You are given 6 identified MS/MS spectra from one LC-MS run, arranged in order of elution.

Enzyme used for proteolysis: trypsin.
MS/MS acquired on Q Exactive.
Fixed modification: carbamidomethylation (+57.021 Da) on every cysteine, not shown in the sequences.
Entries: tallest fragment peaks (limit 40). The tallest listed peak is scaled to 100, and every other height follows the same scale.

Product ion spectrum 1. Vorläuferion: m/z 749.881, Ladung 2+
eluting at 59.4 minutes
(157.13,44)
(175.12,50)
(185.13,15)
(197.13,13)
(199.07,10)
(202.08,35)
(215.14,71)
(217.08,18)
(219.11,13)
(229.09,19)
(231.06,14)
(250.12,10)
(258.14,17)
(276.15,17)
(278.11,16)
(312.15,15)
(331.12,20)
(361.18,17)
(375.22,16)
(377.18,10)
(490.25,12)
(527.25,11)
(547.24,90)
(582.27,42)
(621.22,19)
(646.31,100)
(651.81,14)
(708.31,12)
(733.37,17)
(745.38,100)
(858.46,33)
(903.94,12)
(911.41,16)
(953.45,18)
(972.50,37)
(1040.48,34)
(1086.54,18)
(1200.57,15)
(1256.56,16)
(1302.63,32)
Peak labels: {"157.13": "a2+", "175.12": "y1+", "185.13": "b2+", "229.09": "int. NN", "361.18": "y3+", "527.25": "b5+", "547.24": "y5+", "646.31": "y6+", "745.38": "y7+", "858.46": "y8+", "972.50": "y9+", "1086.54": "y10+", "1200.57": "y11+"}
Best match: AINNNNLVVGEADR [99%]
Modifications: none; Chemical formula: C61H103N21O23; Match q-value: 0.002

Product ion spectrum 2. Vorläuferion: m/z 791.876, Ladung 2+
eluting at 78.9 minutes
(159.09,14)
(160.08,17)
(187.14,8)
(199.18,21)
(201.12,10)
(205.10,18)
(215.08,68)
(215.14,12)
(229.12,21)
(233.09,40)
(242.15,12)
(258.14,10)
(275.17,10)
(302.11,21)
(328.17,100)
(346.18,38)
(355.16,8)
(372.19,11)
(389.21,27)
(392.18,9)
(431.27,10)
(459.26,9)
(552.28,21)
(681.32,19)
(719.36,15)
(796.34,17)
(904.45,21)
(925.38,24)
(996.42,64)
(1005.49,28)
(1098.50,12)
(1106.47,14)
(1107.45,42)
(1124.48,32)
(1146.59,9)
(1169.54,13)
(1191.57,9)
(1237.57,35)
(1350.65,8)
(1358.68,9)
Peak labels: {"159.09": "imm. W", "201.12": "a2+", "229.12": "b2+", "392.18": "b3+", "719.36": "y7+", "904.45": "y9+", "1005.49": "y10+", "1191.57": "y11+"}
Best match: VEYWTGQGASLSER [90%]
Modifications: none; Chemical formula: C69H103N19O24; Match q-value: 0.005

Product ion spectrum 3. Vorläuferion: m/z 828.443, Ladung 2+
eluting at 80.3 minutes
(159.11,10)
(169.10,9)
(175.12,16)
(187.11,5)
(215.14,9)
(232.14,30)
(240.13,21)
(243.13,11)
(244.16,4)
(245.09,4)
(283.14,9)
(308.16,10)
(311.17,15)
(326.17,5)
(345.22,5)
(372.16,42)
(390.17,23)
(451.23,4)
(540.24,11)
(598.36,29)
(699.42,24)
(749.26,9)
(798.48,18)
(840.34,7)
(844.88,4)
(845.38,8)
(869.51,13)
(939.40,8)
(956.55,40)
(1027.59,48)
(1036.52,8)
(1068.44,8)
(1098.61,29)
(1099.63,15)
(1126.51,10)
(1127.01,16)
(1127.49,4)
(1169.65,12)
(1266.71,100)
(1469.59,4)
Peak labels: {"169.10": "int. PA", "175.12": "y1+", "215.14": "a2+", "240.13": "int. PAA", "243.13": "b2+", "245.09": "int. M[Oxidation]P", "311.17": "int. PAAA", "326.17": "b3-CH4SO+", "345.22": "y3+", "372.16": "b3-H2O+", "390.17": "b3+", "540.24": "b5-H2O+", "598.36": "y6+", "699.42": "y7+", "798.48": "y8+", "869.51": "y9+", "956.55": "y10+", "1027.59": "y11+", "1098.61": "y12+", "1169.65": "y13+", "1266.71": "y14+"}
Best match: ELM[Oxidation]PAAASAVTPGVGLR [99%]
Modifications: oxidation on M3; Chemical formula: C71H122N20O23S; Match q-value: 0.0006

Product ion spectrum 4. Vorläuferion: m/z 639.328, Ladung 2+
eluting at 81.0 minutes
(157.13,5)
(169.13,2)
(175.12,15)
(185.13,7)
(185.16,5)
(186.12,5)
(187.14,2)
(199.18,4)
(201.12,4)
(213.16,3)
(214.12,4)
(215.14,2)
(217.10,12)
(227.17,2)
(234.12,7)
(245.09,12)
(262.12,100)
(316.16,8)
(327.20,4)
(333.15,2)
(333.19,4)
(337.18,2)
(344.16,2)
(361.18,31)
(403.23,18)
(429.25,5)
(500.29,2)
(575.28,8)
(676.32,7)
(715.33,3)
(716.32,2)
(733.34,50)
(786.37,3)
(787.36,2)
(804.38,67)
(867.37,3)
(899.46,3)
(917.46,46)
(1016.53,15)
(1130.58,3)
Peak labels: {"157.13": "int. LA-CO", "175.12": "y1+", "185.13": "int. LA", "185.16": "int. VL-CO", "186.12": "int. NV-CO", "213.16": "int. VL", "214.12": "int. NV", "234.12": "a2+", "245.09": "b2-NH3+", "262.12": "b2+", "327.20": "int. NVL", "333.19": "a3+", "344.16": "b3-NH3+", "361.18": "b3+", "403.23": "y3+", "575.28": "y5+", "676.32": "y6+", "715.33": "y7-H2O+", "716.32": "y7-NH3+", "733.34": "y7+", "786.37": "y8-H2O+", "787.36": "y8-NH3+", "804.38": "y8+", "899.46": "y9-H2O+", "917.46": "y9+", "1016.53": "y10+", "1130.58": "y11+"}
Best match: FNVLAGTGDVER [99%]
Modifications: none; Chemical formula: C55H88N16O19; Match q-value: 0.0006

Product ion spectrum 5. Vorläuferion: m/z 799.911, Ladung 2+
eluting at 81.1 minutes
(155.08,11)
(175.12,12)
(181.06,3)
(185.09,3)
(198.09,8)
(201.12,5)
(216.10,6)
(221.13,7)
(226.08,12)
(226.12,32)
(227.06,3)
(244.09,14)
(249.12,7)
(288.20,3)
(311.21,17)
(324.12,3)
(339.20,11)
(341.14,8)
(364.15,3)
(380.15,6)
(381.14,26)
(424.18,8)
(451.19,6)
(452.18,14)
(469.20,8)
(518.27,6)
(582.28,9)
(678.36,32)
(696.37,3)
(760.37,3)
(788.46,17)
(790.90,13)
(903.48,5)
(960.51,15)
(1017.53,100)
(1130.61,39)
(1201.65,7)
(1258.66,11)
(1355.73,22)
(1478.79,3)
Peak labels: {"155.08": "int. PG", "175.12": "y1+", "216.10": "a2+", "226.08": "b2-H2O+", "226.12": "int. PGA", "227.06": "b2-NH3+", "244.09": "b2+", "288.20": "y2+", "324.12": "b3-NH3+", "339.20": "int. PGAI", "341.14": "b3+", "380.15": "b4-H2O+", "381.14": "b4-NH3+", "451.19": "b5-H2O+", "452.18": "b5-NH3+", "469.20": "b5+", "582.28": "b6+", "678.36": "y14++", "788.46": "y7+", "790.90": "precursor-H2O++", "903.48": "y8+", "960.51": "y9+", "1017.53": "y10+", "1130.61": "y11+", "1201.65": "y12+", "1258.66": "y13+", "1355.73": "y14+"}
Best match: QDPGAIGGDSTAQLLR [99%]
Modifications: none; Chemical formula: C66H111N21O25; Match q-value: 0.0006

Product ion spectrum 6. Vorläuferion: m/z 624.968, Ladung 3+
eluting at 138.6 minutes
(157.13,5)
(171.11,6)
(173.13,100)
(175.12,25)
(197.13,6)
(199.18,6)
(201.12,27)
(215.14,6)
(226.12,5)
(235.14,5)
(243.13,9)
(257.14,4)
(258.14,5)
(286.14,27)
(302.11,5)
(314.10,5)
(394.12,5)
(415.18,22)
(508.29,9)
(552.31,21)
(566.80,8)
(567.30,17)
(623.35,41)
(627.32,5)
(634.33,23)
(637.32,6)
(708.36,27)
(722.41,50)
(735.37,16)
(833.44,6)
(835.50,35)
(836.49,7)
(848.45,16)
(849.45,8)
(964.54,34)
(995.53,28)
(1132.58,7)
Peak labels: {"173.13": "a2+", "175.12": "y1+", "201.12": "b2+", "394.12": "int. DDY", "566.80": "y9++", "634.33": "y5+", "735.37": "y6+", "848.45": "y7+", "995.53": "y8+", "1132.58": "y9+"}
Best match: SLDDYFHFITPQFSR [99%]
Modifications: none; Chemical formula: C88H121N21O25; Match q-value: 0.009